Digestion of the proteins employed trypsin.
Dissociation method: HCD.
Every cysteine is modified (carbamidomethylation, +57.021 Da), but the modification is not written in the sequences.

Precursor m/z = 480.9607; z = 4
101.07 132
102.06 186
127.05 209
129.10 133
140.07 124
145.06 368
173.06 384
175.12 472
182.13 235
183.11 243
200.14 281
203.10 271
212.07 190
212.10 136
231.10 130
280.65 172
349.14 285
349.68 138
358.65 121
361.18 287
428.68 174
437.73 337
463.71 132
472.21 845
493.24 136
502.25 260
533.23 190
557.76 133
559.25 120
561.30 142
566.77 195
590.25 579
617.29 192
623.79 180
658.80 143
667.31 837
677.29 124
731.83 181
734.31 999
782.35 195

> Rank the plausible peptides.
#1 DGGQTESNEEGKENRDR, 0.99

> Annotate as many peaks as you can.
175.12 is y1 | 280.65 is y4++ | 437.73 is y7++ | 502.25 is y8++ | 566.77 is y9++ | 623.79 is y10++ | 667.31 is y11++ | 731.83 is y12++ | 782.35 is y13++ | 173.06 is b2 | 493.24 is y8-H2O++ | 557.76 is y9-H2O++ | 658.80 is y11-NH3++ | 212.07 is b3-H2O | 145.06 is a2 | 101.07 is Q immonium | 102.06 is E immonium

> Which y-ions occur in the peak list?
y1, y4, y7, y8, y9, y10, y11, y12 and y13.

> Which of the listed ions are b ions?
b2.

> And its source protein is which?
Ubiquitin-associated protein 2-like (UBAP2L, Q14157), residues 110 to 126.

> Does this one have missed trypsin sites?
Yes; the enzyme missed 2, after K12 and R15.